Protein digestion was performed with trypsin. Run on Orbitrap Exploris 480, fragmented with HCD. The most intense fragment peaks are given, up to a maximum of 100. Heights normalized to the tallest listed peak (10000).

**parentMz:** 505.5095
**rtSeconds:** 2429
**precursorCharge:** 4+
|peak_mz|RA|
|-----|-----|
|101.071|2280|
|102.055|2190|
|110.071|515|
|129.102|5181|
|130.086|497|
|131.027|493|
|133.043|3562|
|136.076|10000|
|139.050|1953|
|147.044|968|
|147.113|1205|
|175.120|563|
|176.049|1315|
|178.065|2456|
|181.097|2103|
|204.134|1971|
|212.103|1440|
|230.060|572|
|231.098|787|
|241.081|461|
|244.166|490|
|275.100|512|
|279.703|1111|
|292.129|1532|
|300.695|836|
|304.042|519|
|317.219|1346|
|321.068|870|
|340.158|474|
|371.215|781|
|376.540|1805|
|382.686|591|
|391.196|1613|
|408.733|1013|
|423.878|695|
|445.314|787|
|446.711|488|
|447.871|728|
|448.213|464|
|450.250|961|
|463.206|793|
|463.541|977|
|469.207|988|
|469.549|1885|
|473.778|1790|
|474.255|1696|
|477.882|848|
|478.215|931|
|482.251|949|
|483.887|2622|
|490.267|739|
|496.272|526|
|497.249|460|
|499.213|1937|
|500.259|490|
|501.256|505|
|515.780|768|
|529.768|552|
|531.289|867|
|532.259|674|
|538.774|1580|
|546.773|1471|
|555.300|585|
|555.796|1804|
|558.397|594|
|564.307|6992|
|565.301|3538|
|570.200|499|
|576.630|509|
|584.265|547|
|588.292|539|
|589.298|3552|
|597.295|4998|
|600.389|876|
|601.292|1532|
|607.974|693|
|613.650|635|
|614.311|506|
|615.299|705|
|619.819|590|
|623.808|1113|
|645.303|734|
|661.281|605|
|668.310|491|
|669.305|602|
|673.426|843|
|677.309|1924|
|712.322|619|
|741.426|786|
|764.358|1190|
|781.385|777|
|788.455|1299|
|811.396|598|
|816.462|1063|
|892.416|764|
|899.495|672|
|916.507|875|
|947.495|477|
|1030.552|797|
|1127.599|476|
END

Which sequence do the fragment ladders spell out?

Precursor: m/z 505.5095; charge: 4+; neutral mass: 2018.009 Da.

The y series is read from the C-terminus and starts from water plus a proton (19.018):
y1 147.113: +128.095 = K
y2 204.134: +57.021 = G
y3 317.219: +113.085 = L/I
y4 445.314: +128.095 = K
y5 558.397: +113.083 = L/I
y6 673.426: +115.029 = D
y7 788.455: +115.029 = D
y8 916.507: +128.052 = Q
y9 1030.552: +114.045 = N
y10 1127.599: +97.047 = P
From the end of the y ladder to the whole peptide (MH+): 891.42 = an unassigned stretch

With a proton (1.007) as the starting point, the b ladder from the N-terminus reads:
b2 292.129: +291.122 = a gap that fits Q + Y (order open)
b(n) 764.358: +472.229 = an unassigned stretch
b(n) 892.416: +128.058 = Q

Reading, N- to C-terminus: [291.122 Da][472.229 Da]QPNQDDLKLGK (unresolved stretches are given as masses). Each L may be isoleucine.

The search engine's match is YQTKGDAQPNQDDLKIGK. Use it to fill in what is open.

The gap of 291.122 is YQ, calculated 291.122.
The gap of 472.229 is TKGDA, calculated 472.228.
Its calculated mass is 2018.007 Da, and the precursor gives 2018.009.

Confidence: 99%
Labelled peaks: immonium Q = 101.071; y1-H2O = 129.102; y1-NH3 = 130.086; immonium Y = 136.076; y1 = 147.113; y2 = 204.134; b2-NH3 = 275.100; y5²⁺ = 279.703; b2 = 292.129; y3 = 317.219; y10³⁺ = 376.540; b7²⁺ = 382.686; y4 = 445.314; b8²⁺ = 446.711; y8-NH3²⁺ = 450.250; y14³⁺ = 500.259; precursor-NH3⁴⁺ = 501.256; y9²⁺ = 515.780; y10-H2O²⁺ = 555.300; y10-NH3²⁺ = 555.796; y5 = 558.397; y10²⁺ = 564.307; y16³⁺ = 576.630; y11-NH3²⁺ = 619.819; y6 = 673.426; b7 = 764.358; y7 = 788.455; b8 = 892.416; y8 = 916.507; y9 = 1030.552; y10 = 1127.599